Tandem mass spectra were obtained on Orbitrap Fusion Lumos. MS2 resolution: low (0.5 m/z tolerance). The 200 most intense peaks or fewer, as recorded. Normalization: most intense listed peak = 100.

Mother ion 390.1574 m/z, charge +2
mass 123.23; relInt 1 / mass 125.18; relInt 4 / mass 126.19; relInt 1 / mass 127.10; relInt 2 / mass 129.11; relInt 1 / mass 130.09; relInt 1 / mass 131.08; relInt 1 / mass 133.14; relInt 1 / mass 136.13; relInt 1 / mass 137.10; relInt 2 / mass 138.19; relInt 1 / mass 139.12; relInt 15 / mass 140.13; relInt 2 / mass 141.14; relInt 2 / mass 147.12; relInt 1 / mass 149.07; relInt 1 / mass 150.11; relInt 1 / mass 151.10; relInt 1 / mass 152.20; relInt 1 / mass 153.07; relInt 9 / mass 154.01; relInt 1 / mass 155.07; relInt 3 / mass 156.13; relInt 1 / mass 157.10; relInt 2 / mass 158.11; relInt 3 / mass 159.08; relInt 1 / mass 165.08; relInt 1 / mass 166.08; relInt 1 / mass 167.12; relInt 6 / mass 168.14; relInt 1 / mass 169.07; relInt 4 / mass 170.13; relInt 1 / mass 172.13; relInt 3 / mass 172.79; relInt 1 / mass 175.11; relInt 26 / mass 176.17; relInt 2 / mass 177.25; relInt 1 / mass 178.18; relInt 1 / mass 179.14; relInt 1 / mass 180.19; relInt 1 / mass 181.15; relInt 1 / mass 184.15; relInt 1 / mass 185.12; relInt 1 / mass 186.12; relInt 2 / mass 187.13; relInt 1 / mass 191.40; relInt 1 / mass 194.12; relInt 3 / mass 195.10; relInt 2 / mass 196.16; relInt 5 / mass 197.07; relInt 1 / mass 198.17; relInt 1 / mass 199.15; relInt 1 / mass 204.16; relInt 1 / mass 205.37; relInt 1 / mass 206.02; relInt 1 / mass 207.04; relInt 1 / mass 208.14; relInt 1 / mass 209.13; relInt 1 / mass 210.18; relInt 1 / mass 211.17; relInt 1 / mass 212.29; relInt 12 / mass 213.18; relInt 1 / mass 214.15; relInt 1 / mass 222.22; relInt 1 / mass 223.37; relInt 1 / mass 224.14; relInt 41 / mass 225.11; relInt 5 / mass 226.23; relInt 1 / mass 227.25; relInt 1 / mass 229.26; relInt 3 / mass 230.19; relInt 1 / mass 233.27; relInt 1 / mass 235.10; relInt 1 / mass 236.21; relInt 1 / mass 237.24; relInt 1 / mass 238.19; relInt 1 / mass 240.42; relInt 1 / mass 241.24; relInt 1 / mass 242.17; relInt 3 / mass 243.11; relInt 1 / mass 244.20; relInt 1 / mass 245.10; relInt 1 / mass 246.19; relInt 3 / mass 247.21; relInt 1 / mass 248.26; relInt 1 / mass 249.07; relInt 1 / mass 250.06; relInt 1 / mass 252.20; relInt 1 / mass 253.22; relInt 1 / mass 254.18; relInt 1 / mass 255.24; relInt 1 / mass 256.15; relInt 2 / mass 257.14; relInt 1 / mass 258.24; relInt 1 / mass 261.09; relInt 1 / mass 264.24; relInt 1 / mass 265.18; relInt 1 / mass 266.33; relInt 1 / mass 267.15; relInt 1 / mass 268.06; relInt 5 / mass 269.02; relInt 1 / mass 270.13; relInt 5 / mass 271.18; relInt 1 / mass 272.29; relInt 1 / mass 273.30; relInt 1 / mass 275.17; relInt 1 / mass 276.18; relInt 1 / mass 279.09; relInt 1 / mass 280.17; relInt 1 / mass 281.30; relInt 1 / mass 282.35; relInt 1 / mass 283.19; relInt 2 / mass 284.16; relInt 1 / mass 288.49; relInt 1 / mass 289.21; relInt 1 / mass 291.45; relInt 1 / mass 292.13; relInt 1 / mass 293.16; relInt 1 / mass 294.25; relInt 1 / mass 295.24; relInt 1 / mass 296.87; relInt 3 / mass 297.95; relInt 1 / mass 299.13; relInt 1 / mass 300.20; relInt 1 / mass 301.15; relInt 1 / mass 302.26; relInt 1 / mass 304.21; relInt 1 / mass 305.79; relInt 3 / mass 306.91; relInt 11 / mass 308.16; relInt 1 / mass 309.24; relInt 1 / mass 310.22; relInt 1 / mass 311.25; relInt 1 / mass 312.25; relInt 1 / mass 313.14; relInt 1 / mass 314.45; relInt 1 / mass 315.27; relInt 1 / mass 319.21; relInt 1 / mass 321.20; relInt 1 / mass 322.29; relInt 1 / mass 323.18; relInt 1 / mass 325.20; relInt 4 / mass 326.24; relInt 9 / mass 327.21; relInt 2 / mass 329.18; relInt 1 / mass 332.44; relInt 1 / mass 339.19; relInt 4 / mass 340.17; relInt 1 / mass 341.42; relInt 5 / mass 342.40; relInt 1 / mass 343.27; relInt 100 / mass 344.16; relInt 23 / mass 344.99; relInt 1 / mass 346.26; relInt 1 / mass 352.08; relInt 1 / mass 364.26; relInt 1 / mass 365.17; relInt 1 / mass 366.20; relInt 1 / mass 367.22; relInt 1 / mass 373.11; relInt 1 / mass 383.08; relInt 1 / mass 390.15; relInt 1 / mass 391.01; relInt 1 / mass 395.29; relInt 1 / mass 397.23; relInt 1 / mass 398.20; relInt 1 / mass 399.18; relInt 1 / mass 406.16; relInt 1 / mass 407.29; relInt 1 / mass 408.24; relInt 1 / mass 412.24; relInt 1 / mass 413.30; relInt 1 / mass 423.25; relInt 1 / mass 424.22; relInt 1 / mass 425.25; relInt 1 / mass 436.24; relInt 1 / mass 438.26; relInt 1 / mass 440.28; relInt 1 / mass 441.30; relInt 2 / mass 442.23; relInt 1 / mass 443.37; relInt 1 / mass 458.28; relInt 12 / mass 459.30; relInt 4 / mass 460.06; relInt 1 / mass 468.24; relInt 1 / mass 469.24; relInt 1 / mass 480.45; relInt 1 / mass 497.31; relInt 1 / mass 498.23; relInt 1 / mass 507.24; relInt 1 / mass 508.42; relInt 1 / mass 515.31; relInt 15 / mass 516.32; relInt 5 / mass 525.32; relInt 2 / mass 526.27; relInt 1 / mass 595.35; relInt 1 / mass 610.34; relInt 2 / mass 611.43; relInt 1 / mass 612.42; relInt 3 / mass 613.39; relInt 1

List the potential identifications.
S(ph)PGDPAR
How sure: confident

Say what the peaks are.
y1-H2O at 157.10, y1-NH3 at 158.11, b2-H3PO4 at 167.12, y1 at 175.11, b3-H3PO4 at 224.14, y2-NH3 at 229.26, y2 at 246.19, y6(2+) at 306.91, y3-H2O at 325.20, y3-NH3 at 326.24, b4-H3PO4 at 339.19, y3 at 343.27, y4 at 458.28, y4+i at 459.30, y5 at 515.31, y6 at 612.42, y6+i at 613.39

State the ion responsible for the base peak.
The m/z 343.27 peak is y3, meaning the last 3 residues (PAR), charge 1+.

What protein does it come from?
Tubulin polymerization-promoting protein (Tppp, Q7TQD2), residues 19 to 25.